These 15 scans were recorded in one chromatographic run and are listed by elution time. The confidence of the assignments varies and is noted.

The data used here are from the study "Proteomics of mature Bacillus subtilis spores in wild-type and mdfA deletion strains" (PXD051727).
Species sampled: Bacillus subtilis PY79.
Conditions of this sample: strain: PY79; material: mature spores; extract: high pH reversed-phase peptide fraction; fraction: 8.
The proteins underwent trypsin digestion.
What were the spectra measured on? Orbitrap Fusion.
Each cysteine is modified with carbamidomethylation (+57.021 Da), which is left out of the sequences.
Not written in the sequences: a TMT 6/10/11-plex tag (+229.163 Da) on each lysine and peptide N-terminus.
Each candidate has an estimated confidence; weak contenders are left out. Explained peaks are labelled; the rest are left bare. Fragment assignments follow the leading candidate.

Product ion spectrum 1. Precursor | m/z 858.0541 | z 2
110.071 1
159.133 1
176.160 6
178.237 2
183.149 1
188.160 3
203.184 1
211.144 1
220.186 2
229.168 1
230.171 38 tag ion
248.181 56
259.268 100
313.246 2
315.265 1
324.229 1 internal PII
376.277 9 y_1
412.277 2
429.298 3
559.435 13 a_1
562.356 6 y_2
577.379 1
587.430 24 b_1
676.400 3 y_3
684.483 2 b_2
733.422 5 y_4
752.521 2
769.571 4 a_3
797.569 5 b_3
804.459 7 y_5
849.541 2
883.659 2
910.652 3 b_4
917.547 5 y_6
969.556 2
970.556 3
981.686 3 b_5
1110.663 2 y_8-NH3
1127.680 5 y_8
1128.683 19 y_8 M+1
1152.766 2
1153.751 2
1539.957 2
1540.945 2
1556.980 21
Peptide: KPIIAGNWK via the M+1 peak
Confidence in the match: 0.99
Could also be: n/a

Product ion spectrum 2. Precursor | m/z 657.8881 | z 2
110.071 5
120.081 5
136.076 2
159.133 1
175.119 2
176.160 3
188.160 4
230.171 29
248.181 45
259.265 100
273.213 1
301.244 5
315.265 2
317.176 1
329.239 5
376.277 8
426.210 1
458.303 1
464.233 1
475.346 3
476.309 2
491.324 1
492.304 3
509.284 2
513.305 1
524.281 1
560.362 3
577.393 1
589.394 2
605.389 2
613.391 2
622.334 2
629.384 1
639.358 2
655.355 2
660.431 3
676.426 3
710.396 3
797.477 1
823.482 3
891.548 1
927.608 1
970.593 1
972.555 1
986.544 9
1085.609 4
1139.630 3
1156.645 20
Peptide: unknown

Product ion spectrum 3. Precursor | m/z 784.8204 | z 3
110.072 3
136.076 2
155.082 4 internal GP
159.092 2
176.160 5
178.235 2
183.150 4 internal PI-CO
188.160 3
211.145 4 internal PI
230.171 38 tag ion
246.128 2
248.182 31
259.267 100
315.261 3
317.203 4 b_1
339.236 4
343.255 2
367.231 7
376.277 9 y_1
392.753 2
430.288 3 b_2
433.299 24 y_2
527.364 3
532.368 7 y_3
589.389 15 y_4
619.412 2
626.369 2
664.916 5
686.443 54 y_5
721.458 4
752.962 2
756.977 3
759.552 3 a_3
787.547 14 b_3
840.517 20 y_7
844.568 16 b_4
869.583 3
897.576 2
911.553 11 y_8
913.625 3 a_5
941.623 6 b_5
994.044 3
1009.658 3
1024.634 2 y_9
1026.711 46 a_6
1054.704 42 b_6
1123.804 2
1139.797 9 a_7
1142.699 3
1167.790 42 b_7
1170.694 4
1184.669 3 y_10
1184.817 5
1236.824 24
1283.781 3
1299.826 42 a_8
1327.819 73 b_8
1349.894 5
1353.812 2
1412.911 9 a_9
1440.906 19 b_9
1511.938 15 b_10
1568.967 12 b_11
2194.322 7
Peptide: SLKGPILCLAGPPGVGK via the M+1 peak
Confidence in the match: 0.99
Could also be: n/a

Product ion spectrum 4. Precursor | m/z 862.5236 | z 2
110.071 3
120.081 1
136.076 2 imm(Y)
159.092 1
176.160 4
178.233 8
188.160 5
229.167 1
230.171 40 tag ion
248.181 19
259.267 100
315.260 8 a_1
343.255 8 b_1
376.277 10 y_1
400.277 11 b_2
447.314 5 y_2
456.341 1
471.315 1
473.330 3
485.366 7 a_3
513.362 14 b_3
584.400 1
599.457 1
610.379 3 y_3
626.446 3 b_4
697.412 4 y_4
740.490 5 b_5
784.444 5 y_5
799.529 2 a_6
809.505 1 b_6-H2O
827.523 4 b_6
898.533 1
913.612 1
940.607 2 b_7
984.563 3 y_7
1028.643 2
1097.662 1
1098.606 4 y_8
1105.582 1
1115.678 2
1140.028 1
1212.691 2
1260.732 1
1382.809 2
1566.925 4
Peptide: IGLINSLSSYAK
Confidence in the match: 0.99
Could also be: n/a

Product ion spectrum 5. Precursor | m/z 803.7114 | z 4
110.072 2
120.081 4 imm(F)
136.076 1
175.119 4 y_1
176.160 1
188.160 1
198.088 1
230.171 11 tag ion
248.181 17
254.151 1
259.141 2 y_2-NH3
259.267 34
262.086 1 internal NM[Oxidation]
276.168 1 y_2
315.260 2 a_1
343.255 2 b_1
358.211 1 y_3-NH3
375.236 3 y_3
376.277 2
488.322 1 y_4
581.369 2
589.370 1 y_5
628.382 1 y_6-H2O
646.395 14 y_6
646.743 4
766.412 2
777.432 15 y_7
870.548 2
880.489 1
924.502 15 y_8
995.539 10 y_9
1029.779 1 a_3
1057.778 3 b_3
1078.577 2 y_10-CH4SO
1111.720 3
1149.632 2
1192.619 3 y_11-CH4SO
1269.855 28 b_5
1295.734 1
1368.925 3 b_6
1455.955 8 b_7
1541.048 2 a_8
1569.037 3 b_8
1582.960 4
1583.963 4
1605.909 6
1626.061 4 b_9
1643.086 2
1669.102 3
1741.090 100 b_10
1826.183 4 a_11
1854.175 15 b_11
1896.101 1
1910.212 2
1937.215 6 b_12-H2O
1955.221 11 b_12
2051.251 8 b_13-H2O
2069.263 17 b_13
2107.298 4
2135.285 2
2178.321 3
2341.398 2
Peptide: LKKPDVSLGDITNM[Oxidation]AFMGTIVTR via the M+1 peak
Confidence in the match: 0.98
Could also be: n/a

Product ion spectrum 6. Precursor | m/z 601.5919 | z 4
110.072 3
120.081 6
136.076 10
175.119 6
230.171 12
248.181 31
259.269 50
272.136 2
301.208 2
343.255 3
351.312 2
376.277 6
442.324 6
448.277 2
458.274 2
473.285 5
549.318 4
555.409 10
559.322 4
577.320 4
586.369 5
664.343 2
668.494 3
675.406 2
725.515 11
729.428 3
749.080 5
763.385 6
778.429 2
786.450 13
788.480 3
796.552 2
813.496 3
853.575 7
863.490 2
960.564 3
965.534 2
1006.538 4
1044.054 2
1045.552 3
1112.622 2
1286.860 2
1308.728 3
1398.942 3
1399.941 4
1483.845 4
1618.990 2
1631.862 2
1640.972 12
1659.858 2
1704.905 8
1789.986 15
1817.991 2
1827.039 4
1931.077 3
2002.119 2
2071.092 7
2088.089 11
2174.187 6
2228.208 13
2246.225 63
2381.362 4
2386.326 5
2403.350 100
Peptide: no reliable match

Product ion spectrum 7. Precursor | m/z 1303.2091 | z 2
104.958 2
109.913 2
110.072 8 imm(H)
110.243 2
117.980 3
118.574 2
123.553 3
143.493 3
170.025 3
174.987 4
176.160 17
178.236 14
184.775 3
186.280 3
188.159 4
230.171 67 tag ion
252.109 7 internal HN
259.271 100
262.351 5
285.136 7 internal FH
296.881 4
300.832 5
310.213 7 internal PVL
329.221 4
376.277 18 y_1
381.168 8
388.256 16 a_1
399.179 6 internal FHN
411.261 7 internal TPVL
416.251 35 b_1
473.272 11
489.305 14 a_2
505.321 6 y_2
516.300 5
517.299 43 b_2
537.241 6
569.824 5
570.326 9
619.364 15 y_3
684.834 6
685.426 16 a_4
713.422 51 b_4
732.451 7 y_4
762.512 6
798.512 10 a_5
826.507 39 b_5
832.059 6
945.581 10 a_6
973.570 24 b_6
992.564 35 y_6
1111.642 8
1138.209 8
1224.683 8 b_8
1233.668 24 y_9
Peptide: WTPVLFHNFPGSPYLNEK via the M+1 peak
Confidence in the match: 0.99
Could also be: n/a

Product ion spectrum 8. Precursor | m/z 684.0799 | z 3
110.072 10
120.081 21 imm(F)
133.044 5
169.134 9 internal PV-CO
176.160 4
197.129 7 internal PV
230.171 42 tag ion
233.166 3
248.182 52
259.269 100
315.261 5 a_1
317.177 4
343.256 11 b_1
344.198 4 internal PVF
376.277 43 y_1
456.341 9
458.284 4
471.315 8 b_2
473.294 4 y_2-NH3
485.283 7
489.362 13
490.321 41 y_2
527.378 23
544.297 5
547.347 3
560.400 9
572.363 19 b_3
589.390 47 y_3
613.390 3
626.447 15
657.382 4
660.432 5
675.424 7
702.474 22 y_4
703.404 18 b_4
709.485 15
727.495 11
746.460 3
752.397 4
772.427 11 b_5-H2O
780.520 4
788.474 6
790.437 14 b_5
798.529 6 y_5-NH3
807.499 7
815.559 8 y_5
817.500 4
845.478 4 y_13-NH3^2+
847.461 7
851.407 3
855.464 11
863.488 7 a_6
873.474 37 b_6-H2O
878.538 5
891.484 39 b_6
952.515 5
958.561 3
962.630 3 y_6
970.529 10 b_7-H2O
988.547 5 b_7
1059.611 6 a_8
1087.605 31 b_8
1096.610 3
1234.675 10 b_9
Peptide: LQTMSTPVFLIVNK via the M+1 peak
Confidence in the match: 0.99
Could also be: n/a

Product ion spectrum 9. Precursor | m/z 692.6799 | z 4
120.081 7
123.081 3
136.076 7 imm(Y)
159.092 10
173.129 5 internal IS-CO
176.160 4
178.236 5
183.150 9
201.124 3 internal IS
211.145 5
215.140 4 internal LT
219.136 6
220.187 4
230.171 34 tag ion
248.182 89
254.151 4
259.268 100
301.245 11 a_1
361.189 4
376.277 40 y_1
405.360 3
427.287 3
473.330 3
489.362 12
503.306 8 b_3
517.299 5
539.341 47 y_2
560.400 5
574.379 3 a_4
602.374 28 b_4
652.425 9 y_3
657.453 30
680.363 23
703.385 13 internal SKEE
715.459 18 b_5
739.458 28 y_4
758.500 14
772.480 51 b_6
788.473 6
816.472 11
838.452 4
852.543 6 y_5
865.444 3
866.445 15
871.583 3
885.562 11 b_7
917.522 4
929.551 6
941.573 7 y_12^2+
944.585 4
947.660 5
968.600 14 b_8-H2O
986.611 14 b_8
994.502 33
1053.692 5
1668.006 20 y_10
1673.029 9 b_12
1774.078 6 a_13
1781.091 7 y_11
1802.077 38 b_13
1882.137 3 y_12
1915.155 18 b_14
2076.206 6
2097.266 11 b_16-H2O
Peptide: VSSVLGLTISKEELISIYK via the M+1 peak
Confidence in the match: 0.99
Could also be: n/a

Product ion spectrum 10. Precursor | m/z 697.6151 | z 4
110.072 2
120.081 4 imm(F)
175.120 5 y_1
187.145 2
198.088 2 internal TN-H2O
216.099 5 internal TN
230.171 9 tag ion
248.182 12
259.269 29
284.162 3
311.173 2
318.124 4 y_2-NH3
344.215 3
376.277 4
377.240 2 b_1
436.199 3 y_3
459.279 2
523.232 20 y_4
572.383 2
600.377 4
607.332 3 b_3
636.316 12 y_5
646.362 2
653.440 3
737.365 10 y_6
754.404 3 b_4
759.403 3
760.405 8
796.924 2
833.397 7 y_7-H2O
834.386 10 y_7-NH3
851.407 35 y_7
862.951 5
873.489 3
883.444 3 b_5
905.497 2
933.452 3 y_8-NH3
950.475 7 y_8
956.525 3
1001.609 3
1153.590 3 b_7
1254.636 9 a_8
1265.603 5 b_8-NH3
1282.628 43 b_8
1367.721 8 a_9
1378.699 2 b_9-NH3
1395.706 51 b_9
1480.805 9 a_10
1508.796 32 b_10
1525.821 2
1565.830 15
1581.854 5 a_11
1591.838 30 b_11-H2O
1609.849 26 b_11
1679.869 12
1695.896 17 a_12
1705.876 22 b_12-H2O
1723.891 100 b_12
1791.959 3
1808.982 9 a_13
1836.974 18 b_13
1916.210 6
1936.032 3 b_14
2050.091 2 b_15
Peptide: FTEFERNELITNLVNTLSTCR via the M+1 peak
Confidence in the match: 0.99
Could also be: n/a

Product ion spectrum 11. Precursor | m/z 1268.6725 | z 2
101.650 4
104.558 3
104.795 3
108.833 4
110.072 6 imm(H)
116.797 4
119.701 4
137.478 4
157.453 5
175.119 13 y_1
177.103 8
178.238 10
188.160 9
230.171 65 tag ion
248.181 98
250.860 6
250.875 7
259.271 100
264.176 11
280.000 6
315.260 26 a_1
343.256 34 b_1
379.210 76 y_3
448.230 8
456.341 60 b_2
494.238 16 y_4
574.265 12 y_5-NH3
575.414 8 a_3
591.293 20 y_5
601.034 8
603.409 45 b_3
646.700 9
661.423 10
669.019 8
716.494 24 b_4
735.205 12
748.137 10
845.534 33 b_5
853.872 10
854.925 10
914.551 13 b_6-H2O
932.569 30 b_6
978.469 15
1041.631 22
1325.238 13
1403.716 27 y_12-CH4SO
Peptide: ILFLESHPM[Oxidation]WLYGLPN[Deamidated]GFR
Confidence in the match: 0.85
Could also be: anything else (prob. 0.15)

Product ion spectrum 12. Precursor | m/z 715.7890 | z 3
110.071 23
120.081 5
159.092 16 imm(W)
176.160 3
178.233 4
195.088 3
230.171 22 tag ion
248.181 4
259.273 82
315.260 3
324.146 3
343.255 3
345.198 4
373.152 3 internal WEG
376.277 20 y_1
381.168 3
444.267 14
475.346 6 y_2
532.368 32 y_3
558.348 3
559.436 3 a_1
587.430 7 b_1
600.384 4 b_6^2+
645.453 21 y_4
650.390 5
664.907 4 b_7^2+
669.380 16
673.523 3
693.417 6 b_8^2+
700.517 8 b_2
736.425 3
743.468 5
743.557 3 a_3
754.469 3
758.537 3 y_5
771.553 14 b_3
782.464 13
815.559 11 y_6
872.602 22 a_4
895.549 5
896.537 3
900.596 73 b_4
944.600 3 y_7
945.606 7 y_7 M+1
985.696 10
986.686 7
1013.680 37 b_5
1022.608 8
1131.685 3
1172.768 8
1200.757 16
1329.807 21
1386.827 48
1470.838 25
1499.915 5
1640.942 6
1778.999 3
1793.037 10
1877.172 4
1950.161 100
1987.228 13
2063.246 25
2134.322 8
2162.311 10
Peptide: KLAEIWEGILGVK via the M+2 peak
Confidence in the match: 0.99
Could also be: n/a

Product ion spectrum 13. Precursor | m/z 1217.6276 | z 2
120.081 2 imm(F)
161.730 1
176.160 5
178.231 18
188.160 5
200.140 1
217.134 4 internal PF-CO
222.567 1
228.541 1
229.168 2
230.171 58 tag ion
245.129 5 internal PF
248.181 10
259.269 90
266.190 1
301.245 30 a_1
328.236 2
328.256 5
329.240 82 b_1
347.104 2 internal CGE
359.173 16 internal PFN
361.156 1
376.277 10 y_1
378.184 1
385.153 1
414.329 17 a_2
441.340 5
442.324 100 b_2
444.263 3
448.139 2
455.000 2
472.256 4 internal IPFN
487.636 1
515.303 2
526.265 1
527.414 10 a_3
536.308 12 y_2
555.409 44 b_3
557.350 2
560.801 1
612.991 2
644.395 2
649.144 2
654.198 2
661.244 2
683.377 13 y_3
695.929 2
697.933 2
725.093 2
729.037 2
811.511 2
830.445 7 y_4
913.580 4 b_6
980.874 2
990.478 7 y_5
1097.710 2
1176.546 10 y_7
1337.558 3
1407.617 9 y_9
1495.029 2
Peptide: VIIPFNIACGECFFCK via the M+1 peak
Confidence in the match: 0.99
Could also be: n/a

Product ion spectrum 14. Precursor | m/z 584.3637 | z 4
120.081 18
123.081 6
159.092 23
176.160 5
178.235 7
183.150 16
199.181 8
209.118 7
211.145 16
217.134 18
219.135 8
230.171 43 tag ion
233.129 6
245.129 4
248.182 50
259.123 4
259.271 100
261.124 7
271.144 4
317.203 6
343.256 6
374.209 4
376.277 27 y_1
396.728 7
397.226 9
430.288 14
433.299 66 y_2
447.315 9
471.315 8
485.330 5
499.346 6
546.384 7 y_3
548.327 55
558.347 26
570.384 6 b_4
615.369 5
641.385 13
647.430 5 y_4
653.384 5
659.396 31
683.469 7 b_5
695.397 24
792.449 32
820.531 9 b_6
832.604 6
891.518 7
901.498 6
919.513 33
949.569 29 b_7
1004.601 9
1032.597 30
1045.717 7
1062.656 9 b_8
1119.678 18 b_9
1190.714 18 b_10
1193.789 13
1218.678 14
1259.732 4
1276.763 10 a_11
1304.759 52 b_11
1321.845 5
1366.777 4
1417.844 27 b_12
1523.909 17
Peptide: GVAILHEIGANIVAVTLGK via the M+1 peak
Confidence in the match: 0.98
Could also be: n/a

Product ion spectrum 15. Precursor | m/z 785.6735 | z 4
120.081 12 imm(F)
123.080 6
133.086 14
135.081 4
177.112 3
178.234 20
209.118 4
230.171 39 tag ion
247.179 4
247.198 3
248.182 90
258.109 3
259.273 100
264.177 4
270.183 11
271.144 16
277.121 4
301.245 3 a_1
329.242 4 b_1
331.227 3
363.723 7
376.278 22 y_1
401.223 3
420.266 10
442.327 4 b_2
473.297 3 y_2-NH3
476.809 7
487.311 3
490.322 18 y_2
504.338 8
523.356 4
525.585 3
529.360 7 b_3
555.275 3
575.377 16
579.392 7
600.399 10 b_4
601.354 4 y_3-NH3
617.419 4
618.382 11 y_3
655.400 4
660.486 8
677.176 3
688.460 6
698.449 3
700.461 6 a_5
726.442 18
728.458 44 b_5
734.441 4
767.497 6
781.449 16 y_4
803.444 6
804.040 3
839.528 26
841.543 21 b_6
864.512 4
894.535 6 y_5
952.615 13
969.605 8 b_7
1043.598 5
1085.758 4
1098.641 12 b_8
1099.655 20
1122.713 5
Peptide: VLSAQIQEYVEM[Oxidation]AFEIFLYQNK via the M+2 peak
Confidence in the match: 0.99
Could also be: n/a